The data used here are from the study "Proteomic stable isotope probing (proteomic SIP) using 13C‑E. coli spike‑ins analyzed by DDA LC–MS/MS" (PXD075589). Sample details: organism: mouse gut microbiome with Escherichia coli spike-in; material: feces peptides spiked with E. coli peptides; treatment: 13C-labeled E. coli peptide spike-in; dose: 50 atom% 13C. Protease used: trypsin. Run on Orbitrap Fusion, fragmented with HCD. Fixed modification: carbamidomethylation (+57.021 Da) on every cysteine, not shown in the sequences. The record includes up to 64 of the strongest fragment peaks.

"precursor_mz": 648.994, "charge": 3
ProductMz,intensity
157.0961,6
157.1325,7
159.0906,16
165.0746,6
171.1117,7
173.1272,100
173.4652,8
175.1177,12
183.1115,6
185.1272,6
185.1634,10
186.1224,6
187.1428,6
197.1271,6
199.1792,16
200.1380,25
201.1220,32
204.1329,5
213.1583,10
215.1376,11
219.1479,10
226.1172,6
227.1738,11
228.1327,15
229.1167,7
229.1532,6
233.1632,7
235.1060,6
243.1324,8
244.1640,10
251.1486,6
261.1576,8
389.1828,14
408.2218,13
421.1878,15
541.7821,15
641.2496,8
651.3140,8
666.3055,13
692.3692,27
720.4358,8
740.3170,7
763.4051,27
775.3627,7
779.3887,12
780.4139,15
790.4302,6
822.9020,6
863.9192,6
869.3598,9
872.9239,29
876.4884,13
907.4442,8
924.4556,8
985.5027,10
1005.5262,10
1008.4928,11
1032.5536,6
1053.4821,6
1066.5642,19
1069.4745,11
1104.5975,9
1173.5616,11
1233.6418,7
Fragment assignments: 408.2218 -> y4, 261.1576 -> y5++, 692.3692 -> y7, 763.4051 -> y8, 876.4884 -> y9, 1005.5262 -> y10, 1104.5975 -> y11, 1233.6418 -> y12, 872.9239 -> y17++, 201.1220 -> b2, 421.1878 -> b8++, 1069.4745 -> b10, 863.9192 -> y17-H2O++, 183.1115 -> b2-H2O, 173.1272 -> a2, 157.1325 -> internal LA-CO, 171.1117 -> internal IG, 185.1272 -> internal LA, 187.1428 -> internal IT-CO, 197.1271 -> internal IT-H2O, 200.1380 -> internal NI-CO, 215.1376 -> internal IT, 228.1327 -> internal NI, 229.1167 -> internal EV, 243.1324 -> internal EL
Sequences that fit:
  SITTDGHEVELAGNIGGFK - 98%
Elemental formula: C84H133N23O30 | Theoretical neutral mass: 1943.9589 Da | Stretches of unproven order: S1-I2, T3-H7, G13-N14, G16-K19